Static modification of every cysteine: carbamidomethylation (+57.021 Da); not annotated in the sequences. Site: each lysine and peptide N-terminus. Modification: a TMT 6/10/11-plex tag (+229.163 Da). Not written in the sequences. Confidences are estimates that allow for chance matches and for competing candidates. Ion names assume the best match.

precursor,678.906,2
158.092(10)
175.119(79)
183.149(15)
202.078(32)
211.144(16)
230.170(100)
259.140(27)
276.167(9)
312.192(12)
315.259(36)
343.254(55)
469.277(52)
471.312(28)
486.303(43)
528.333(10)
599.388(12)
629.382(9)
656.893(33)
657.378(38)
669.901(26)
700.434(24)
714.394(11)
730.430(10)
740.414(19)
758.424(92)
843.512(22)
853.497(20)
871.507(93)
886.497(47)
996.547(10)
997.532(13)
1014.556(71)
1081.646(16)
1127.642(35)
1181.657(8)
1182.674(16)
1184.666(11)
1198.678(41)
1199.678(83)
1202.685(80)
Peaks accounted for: y1-NH3 158.092, y1 175.119, internal IP-CO 183.149, internal IP 211.144, intact tag 230.170, y2-NH3 259.140, y2 276.167, internal TIP 312.192, a1 315.259, b1 343.254, y4-NH3 469.277, b2 471.312, y4 486.303, b3 528.333, y5 599.388, a4 629.382, b4 657.378, precursor-H2O(2+) 669.901, y6 700.434, a5 730.430, b5-H2O 740.414, b5 758.424, a6 843.512, b6-H2O 853.497, b6 871.507, y8 886.497, y9-H2O 996.547, y9-NH3 997.532, y9 1014.556, b8 1081.646
Peptide call: LQGETIPLTR
Posterior probability: 0.99
Other possibilities: n/a
Modified residues: only the fixed ones; Chemical formula: C57[13C]4H106N15[15N]O18; Intensity explained: 74%; Backbone bonds with an ion: 8 of 9; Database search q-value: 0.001; Precursor neutral mass: 1355.797 Da

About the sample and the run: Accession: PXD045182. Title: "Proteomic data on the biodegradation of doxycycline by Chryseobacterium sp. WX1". The biological source of the sample is Chryseobacterium sp. P567. Recorded for this sample: strain: WX1; material: cells; time: 24 h; medium: doxycycline degradation medium. The protease used was trypsin. Spectra were recorded on Orbitrap Exploris 480 using HCD fragmentation.